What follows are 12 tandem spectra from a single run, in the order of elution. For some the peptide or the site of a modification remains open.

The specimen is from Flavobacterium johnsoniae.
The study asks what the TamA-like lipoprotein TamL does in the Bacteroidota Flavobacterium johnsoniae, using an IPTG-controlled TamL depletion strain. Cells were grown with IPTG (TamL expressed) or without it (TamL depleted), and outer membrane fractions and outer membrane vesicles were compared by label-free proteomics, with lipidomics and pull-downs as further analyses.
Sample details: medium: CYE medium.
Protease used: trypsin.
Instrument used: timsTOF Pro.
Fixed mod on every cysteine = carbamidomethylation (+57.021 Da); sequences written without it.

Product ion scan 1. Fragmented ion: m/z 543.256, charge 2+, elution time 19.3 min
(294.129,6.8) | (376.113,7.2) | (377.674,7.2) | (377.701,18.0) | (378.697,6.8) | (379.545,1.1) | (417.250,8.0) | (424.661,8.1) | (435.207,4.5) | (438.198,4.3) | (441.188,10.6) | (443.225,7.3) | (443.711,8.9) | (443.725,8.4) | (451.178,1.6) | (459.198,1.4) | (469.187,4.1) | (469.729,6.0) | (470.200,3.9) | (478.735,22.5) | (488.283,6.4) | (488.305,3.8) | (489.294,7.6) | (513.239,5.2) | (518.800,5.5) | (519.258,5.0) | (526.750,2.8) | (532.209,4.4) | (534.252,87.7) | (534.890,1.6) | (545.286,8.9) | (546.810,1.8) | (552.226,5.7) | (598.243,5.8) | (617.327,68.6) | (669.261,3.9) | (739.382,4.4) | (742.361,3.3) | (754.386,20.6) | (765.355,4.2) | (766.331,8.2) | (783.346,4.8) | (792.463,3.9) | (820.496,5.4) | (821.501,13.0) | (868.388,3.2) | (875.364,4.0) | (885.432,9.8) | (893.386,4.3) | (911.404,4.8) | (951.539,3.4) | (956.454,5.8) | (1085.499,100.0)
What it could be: no reliable match

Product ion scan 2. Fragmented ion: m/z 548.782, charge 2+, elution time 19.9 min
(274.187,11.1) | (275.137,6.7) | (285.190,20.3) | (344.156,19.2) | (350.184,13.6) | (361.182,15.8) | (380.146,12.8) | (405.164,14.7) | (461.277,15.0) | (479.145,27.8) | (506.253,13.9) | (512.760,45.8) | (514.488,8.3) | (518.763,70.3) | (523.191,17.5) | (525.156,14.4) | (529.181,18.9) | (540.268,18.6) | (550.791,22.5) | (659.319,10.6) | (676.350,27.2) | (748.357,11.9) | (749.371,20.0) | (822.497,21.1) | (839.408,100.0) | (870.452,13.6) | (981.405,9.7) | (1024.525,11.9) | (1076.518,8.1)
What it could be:
1) TIYEELSNK, probability 50%
Fragment annotation: 749.37 = b6, 540.27 = precursor-17(2+), 461.28 = y4

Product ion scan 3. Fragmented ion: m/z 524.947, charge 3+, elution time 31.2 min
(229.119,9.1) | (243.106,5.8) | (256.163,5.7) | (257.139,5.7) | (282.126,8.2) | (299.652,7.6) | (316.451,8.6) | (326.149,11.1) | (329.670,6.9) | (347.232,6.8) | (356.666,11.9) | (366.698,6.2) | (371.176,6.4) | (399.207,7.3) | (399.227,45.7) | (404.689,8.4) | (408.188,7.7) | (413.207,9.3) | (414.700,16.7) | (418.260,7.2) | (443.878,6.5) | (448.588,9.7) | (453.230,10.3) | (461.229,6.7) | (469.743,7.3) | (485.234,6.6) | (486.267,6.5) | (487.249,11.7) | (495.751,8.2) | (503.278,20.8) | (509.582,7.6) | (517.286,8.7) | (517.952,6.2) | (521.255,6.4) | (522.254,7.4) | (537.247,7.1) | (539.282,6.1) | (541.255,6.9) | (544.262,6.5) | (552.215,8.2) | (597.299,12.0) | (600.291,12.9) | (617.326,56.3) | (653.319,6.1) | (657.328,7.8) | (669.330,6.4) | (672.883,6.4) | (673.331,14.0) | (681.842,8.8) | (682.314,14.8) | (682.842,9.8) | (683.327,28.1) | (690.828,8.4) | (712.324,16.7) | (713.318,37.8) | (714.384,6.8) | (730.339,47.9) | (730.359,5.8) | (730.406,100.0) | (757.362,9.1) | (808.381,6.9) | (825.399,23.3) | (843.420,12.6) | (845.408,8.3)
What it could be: unassigned

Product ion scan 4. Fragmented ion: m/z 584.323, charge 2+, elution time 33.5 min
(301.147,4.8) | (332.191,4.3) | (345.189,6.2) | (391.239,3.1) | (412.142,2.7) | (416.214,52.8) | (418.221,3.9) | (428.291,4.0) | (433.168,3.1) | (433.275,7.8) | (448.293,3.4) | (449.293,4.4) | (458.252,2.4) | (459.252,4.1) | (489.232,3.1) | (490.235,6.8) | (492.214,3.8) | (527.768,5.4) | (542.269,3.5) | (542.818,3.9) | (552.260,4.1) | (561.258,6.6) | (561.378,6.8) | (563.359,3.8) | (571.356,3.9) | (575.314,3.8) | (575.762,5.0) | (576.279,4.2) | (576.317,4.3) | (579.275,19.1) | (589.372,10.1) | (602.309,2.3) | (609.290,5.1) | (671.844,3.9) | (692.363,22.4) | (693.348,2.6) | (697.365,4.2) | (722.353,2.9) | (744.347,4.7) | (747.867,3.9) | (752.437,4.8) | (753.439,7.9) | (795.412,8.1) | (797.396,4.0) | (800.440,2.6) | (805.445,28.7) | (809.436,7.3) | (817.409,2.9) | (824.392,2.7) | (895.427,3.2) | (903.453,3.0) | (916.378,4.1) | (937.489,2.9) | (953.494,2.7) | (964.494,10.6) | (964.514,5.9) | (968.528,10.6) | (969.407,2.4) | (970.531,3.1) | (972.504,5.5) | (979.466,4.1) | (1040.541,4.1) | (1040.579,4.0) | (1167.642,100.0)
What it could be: unidentified

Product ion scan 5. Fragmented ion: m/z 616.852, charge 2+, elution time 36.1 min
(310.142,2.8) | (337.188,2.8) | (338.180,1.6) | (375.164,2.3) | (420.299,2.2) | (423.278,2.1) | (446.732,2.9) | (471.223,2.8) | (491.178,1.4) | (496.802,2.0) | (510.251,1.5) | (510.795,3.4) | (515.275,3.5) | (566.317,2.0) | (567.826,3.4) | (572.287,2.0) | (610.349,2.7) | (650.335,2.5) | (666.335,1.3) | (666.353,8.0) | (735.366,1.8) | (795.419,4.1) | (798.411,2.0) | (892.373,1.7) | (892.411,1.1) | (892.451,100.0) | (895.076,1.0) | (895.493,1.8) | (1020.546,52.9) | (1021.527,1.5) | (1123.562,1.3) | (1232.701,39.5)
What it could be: unassigned

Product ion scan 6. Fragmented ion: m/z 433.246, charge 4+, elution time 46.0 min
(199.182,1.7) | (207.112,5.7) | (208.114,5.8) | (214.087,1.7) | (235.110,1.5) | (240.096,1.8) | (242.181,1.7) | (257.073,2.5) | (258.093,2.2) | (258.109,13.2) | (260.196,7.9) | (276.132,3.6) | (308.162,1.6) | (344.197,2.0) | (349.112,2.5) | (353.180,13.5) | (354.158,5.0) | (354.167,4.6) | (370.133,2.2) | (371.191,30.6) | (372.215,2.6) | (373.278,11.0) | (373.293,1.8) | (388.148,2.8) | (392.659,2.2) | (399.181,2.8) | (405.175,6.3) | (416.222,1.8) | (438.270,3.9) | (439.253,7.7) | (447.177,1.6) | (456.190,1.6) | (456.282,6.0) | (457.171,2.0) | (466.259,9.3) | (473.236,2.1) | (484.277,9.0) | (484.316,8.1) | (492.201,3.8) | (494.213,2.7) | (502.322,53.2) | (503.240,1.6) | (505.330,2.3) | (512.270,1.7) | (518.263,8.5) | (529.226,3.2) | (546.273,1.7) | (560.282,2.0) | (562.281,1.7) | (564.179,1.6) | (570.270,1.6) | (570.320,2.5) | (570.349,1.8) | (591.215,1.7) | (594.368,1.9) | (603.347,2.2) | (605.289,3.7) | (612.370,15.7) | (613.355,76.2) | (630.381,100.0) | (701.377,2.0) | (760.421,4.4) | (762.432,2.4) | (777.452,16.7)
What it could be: no reliable match

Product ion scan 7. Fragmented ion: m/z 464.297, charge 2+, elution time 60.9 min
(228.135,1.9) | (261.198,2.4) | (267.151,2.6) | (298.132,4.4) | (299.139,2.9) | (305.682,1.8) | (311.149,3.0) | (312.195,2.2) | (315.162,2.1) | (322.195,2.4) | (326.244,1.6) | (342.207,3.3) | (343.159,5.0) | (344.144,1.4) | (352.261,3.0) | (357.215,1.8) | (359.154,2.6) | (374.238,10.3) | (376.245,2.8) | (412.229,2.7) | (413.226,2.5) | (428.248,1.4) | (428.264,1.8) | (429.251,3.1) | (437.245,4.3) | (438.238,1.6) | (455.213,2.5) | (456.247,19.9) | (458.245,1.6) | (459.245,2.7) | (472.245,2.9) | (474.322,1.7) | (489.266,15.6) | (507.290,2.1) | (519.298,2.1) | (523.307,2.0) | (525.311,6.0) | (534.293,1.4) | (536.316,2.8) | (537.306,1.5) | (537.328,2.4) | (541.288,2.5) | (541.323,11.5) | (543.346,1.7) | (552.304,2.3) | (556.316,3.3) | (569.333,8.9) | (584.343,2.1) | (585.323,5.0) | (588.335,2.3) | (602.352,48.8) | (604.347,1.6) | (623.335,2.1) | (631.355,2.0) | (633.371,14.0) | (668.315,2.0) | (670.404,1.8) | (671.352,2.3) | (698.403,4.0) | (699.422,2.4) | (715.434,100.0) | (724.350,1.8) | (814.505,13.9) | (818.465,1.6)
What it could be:
1) LVILDNIK, probability 95%
Intensity explained: 61%
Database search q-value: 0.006
Protein match: Transcriptional regulator, GntR family (SAMN05444388_11287, A0A1M6Z887)
Fragment annotation: 715.43 = y6, 602.35 = y5, 456.25 = internal ILDN, 489.27 = y4, 814.51 = y7, 374.24 = y3, 343.16 = internal LDN, 585.32 = y5-17, 698.40 = y6-17, 472.25 = y4-17, 584.34 = y5-18, 228.14 = internal NI, 357.22 = y3-17, 326.24 = b3

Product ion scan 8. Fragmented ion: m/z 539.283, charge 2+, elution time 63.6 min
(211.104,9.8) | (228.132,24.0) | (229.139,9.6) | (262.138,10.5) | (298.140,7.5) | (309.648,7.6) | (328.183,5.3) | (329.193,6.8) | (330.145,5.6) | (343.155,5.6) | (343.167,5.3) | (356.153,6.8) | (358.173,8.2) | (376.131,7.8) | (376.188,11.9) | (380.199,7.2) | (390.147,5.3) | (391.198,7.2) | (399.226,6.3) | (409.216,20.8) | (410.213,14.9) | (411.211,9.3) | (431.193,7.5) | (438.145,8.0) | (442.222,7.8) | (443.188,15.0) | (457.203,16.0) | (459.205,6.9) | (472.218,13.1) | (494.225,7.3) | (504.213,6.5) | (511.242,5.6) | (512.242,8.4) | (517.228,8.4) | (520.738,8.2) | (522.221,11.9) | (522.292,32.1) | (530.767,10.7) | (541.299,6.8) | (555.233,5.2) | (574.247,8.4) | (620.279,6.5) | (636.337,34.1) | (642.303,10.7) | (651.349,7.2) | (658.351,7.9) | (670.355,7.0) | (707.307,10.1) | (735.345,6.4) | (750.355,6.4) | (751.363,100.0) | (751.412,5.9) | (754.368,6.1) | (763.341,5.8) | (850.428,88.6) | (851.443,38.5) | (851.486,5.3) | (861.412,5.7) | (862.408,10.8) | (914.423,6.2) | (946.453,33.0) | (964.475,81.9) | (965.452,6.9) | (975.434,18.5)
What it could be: unknown

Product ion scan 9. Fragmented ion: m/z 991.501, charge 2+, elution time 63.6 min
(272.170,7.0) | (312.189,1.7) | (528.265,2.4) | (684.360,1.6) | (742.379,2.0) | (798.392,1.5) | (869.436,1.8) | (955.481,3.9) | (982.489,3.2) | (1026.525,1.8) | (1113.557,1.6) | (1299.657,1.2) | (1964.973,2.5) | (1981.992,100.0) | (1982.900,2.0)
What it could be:
1) KIADANEAAAQQQEQAPAK, probability 55%
Fragment annotation: 1981.99 = precursor, 955.48 = b10, 982.49 = precursor-18(2+), 742.38 = b7

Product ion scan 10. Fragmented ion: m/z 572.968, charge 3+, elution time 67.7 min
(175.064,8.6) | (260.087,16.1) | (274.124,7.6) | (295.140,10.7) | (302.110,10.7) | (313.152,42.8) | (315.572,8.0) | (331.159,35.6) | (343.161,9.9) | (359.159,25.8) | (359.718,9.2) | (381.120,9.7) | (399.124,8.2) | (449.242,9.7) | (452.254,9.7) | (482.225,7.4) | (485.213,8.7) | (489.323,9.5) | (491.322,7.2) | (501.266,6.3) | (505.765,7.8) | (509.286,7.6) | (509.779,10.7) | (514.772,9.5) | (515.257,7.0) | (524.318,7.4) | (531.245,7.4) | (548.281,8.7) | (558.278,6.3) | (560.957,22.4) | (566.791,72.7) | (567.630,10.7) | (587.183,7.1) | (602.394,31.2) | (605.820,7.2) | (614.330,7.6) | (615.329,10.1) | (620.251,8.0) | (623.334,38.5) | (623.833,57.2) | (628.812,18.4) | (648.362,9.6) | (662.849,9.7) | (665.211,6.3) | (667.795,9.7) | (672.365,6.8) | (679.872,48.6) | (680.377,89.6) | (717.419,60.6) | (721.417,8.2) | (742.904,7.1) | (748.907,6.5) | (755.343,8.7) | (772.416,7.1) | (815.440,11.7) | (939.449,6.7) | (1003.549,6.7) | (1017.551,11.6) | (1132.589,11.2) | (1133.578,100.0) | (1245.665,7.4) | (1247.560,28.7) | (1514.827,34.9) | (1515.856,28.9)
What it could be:
1) IEDVNKDGIITSLGDK, probability 30%
2) SKPQAERSEMALLEK, probability 25%
The fragments do not clearly separate these candidates.
Fragment annotation, assuming the first: 680.38 = y13(2+), 509.78 = y10(2+), 452.25 = y9(2+), 501.27 = y5-18

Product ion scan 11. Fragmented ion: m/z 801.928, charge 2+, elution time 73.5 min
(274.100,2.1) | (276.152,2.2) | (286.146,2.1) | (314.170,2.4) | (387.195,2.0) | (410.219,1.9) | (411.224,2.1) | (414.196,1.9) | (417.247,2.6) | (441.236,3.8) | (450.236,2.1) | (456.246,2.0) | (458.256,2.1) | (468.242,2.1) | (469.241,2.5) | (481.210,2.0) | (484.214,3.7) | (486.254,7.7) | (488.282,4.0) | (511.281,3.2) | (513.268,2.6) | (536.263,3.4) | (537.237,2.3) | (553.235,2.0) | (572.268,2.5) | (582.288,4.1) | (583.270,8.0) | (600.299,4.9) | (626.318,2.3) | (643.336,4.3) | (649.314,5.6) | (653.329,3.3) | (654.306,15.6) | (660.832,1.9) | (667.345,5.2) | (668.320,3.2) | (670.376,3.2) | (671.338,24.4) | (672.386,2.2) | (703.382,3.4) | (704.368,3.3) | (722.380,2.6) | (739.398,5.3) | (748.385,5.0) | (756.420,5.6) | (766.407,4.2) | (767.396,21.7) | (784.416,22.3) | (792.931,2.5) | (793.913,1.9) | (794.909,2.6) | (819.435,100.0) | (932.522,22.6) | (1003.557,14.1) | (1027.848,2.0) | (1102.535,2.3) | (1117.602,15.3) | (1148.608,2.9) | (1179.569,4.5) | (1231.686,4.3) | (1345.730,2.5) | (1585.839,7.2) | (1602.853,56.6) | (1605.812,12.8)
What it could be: no reliable match

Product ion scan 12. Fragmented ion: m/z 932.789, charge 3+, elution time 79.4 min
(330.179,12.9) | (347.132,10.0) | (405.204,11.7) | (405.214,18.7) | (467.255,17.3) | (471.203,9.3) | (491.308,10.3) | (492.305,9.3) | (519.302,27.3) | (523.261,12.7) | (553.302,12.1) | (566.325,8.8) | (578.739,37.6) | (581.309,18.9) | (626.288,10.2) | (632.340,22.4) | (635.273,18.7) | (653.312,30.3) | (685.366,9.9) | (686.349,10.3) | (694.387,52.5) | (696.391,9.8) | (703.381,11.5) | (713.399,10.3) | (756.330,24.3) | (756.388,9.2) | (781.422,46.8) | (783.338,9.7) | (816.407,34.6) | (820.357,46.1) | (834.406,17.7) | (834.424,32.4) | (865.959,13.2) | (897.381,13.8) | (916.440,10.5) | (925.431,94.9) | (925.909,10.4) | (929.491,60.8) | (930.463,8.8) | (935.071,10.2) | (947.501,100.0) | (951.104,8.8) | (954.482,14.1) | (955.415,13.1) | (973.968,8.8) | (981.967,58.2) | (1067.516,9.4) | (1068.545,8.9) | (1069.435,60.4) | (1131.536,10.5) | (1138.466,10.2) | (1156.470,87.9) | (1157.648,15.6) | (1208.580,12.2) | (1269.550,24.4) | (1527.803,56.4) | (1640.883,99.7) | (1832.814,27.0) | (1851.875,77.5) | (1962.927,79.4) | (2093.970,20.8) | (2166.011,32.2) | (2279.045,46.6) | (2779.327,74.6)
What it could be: not identified
Several fragments fit a peptide of similar m/z: FSIGINAMLPIQQNLSNGNMEANYR/3 at m/z 932.46, with 405.21 = b4, 523.26 = y4, 632.34 = b6, 703.38 = b7, 947.50 = b9, 1527.80 = b14, 1640.88 = b15